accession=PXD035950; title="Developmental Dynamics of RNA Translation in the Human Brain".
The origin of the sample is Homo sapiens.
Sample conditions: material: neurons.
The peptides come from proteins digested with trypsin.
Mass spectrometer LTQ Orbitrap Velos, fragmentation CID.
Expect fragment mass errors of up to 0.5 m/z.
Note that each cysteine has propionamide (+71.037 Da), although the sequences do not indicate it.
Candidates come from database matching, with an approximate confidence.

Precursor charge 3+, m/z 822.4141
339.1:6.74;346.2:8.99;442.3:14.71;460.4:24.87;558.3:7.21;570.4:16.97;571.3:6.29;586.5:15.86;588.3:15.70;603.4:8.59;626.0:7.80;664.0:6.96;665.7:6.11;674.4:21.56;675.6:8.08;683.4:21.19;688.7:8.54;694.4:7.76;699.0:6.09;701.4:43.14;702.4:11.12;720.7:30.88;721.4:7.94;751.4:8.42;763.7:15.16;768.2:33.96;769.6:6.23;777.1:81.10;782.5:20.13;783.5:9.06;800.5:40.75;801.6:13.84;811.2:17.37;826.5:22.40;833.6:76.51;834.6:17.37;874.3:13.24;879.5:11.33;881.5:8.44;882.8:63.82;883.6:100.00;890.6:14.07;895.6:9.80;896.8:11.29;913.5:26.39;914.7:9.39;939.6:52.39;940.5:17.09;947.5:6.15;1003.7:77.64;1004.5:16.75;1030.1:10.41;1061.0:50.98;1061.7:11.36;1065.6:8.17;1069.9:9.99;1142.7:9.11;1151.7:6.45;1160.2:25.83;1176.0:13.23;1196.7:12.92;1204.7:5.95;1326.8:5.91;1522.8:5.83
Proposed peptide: NEIM[Oxidation]VAPDKDYFLIVIQNPTE [confident]
Molecular formula: C111H173N25O36S | Calculated monoisotopic mass: 2464.2196 Da | Precursor error: +0.4 ppm | Bonds covered: 10 of 20 | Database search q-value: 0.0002 | Protein match: Dynein light chain roadblock-type 1 (DYNLRB1, Q9NP97) | Location: 76-96 | Protein's organism: Homo sapiens | Order taken from the database: E2-V5, P7-F12, P19-E21
Annotation: 346.2 [y3 +PTE], 460.4 [y4 +N], 588.3 [y5 +Q], 701.4 [y6 +I], 800.5 [y7 +V], 913.5 [y8 +I], 896.8 [y15^2], 1176.0 [y20^2], 603.4 [b5], 674.4 [b6 +A], 720.7 [b12^2], 777.1 [b13^2 +L], 833.6 [b14^2 +I], 882.8 [b15^2 +V], 939.6 [b16^2 +I], 1003.7 [b17^2 +Q], 1061.0 [b18^2 +N], 442.3 [y4-18], 570.4 [y5-18], 683.4 [y6-18], 782.5 [y7-18], 895.6 [y8-18], 339.1 [b3-18], 768.2 [b13-18^2], 702.4 [y6+i], 783.5 [y7-18+i], 801.6 [y7+i], 914.7 [y8+i]